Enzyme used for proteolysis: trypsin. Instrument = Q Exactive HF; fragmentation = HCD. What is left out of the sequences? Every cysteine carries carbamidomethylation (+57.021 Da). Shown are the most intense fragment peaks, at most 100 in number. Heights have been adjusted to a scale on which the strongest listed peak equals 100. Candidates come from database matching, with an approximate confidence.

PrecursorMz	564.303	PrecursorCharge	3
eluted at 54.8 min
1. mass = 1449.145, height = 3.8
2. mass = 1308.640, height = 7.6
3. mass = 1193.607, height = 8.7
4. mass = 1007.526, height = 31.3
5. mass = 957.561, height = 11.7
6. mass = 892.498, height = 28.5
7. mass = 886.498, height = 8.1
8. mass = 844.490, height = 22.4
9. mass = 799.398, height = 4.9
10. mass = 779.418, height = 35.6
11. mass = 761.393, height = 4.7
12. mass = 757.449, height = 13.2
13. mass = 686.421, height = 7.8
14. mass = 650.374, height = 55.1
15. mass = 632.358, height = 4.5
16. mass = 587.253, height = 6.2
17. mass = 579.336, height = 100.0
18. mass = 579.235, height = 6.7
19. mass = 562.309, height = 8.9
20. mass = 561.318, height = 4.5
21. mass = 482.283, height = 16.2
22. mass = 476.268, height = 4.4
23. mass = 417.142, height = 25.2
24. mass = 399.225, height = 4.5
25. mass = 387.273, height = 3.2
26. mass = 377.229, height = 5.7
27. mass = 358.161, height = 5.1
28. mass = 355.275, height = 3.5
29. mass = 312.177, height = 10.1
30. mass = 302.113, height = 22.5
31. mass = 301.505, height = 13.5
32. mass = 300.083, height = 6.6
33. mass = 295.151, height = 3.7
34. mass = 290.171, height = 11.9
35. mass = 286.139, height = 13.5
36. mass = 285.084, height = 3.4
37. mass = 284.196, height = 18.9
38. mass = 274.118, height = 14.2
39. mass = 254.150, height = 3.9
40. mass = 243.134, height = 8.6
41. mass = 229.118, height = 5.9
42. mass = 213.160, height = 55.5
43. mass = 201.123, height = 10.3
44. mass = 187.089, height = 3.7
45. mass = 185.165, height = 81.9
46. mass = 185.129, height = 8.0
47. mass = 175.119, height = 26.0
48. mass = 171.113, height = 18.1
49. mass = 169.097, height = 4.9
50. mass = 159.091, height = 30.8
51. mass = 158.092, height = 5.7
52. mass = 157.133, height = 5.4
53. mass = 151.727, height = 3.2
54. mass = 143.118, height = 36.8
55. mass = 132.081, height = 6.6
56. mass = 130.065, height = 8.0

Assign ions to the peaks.
y1 +R = 175.12, y2 +H = 312.18, y4 +GL = 482.28, y5 +P = 579.34, y5++ = 290.17, y6 +A = 650.37, y7 +E = 779.42, y8 +L = 892.50, y9 +D = 1007.53, y10 +W = 1193.61, y11 +D = 1308.64, b2 +VL = 213.16, b3 +A = 284.20, b7 = 799.40, y1-NH3 = 158.09, y2-NH3 = 295.15, y5-NH3 = 562.31, a2 = 185.17, int(AV-CO) = 143.12, int(LA-CO) = 157.13, int(AP) = 169.10, int(AV) = 171.11, int(LA) = 185.13, int(DL-CO) = 201.12, int(DL) = 229.12, int(LE) = 243.13, int(DW-CO) = 274.12, int(AVD) = 286.14, int(DW) = 302.11, int(DLE) = 358.16, int(LAVD) = 399.23, int(DWD) = 417.14, imm. W = 159.09

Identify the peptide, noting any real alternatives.
* VLAVDWDLEAPGLHR [99%]

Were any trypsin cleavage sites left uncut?
None were missed.

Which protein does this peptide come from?
FxSxx-COOH system tetratricopeptide repeat protein (fxsT, A0ABY6I2X8), residues 39 to 53.